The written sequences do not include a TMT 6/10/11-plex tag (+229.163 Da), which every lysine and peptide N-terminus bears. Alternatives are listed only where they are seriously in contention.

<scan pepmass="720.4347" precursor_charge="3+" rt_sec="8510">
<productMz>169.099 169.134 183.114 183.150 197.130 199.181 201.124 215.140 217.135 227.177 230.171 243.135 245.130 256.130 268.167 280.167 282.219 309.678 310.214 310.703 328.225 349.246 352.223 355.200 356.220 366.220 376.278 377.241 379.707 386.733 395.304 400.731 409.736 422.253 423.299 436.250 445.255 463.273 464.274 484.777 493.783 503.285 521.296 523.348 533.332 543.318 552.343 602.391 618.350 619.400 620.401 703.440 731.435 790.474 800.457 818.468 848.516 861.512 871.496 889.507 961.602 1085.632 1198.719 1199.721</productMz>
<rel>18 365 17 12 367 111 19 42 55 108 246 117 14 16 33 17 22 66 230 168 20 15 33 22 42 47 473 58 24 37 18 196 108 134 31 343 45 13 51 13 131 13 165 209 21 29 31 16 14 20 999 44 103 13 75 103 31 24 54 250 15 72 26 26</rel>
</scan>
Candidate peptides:
1. FSGPISAPVLLEVPFK	99%
Modifications: only the fixed ones
Chemical formula: C99[13C]8H169N19[15N]2O25
Theoretical neutral mass: 2158.2808 Da
Mass error: +0.7 ppm
Bond coverage: 13 of 15
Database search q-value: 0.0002
Precursor neutral mass: 2158.282 Da
Residues whose order the peaks leave open: P8-V9, E12-V13
Fragment ions: y1 at 376.278 | y2 at 523.348 | y3 at 620.401 | y3(2+) at 310.703 | y5 at 848.516 | y6 at 961.602 | b1 at 377.241 | b2 at 464.274 | b3 at 521.296 | b4 at 618.350 | b5 at 731.435 | b6 at 818.468 | b7 at 889.507 | b9 at 1085.632 | b10 at 1198.719 | y3-H2O at 602.391 | b3-H2O at 503.285 | b6-H2O at 800.457 | b7-H2O at 871.496 | a1 at 349.246 | a5 at 703.440 | a6 at 790.474 | a7 at 861.512 | internal-AP at 169.099 | internal-PV-CO at 169.134 | internal-IS-H2O at 183.114 | internal-PV at 197.130 | internal-LL-CO at 199.181 | internal-IS at 201.124 | internal-LE-CO at 215.140 | internal-PF-CO at 217.135 | internal-LL at 227.177 | internal-LE at 243.135 | internal-PF at 245.130 | internal-SAP at 256.130 | internal-GPI at 268.167 | internal-PVL at 310.214 | internal-SGPI at 355.200 | internal-LLE at 356.220 | internal-PVLL at 423.299 | internal-PVLLE at 552.343 | whole tag at 230.171 | b10 iso1 at 1199.721

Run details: Organism(s): Drosophila melanogaster. Digestion protease: trypsin. Fragmentation: HCD; instrument: Orbitrap Fusion.